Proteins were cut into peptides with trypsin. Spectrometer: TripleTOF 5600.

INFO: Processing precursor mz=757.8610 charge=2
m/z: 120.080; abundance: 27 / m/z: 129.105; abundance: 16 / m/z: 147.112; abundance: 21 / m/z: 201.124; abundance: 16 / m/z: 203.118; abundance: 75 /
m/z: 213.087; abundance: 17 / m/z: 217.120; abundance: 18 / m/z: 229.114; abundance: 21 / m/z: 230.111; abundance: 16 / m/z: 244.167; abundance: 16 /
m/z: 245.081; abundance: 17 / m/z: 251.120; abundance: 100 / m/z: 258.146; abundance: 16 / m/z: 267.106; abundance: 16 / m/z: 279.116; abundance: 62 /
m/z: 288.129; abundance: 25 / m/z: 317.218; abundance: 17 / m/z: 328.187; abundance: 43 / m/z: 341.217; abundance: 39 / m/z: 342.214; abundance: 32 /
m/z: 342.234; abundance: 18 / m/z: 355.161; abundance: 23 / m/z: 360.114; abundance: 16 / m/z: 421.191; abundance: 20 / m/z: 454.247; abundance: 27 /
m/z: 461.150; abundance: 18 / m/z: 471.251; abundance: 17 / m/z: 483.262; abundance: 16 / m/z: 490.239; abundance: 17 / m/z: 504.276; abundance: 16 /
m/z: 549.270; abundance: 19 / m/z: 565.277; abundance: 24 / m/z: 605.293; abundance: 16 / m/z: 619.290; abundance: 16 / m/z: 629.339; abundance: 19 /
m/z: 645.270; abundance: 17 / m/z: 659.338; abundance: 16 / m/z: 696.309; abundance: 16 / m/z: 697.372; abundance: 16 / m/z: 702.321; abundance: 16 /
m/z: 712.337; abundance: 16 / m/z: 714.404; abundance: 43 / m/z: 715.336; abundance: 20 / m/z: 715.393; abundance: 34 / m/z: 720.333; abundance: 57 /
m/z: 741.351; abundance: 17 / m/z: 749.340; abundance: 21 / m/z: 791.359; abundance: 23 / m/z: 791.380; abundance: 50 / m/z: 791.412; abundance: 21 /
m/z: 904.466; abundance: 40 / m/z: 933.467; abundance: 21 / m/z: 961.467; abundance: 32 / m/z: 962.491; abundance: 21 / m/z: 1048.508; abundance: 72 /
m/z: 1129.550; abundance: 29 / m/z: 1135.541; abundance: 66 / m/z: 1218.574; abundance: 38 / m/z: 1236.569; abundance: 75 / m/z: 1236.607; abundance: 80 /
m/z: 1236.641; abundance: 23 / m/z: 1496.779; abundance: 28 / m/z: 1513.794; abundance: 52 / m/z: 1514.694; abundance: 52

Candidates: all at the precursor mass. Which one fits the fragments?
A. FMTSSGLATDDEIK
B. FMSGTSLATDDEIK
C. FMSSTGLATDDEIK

Final answer: A, FMTSSGLATDDEIK. For the b and y ions, the match counts are 11 for A, 8 for B and 9 for C.

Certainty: highly likely
Fragment ions: [(147.112, "y1+"), (504.276, "y4+"), (619.290, "y5+"), (720.333, "y6+"), (791.380, "y7+"), (904.466, "y8+"), (961.467, "y9+"), (1048.508, "y10+"), (1135.541, "y11+"), (1236.607, "y12+"), (279.116, "b2+"), (702.321, "y6-H2O+"), (1218.574, "y12-H2O+"), (251.120, "a2+"), (749.340, "prec-NH3++"), (1514.694, "prec+"), (258.146, "int(SGL)"), (461.150, "int(TDDE)"), (120.080, "F immonium")]